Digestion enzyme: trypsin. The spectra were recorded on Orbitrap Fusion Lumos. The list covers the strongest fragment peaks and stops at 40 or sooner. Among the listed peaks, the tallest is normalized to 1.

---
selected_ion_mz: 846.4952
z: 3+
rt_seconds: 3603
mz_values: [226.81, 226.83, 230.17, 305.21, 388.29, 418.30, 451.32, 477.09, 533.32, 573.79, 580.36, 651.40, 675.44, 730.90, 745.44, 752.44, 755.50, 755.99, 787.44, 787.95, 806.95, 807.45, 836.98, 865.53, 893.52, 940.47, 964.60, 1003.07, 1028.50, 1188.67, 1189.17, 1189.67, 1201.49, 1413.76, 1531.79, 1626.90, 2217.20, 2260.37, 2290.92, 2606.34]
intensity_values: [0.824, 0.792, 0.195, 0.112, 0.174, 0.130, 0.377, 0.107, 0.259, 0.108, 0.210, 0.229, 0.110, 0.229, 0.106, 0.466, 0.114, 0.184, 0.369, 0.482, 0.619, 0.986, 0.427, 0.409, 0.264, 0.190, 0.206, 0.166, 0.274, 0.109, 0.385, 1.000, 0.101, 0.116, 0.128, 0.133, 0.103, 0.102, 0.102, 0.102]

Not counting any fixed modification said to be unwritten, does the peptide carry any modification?
Yes, the following: a TMTpro tag on the N-terminus, a TMTpro tag on K8 and a TMTpro tag on K15.

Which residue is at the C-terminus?
Lysine, symbol K.

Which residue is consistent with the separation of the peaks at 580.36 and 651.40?
The spacing of 71.04 matches alanine (A), whose residue mass is 71.04.

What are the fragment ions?
305.21	tag ion
418.30	b1
451.32	y1
533.32	b2
580.36	y2
651.40	y3
730.90	b8 2+
752.44	y4
755.50	y8 2+
755.99	y8 2+ M+1
787.44	b9 2+
787.95	b9 2+ M+1
836.98	b10 2+
865.53	y5
893.52	b11 2+
964.60	y6
1003.07	y13 2+
1028.50	b7

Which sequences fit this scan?
(+304.21)-IDGGHEDK(+304.21)IVITAEK(+304.21) [99%]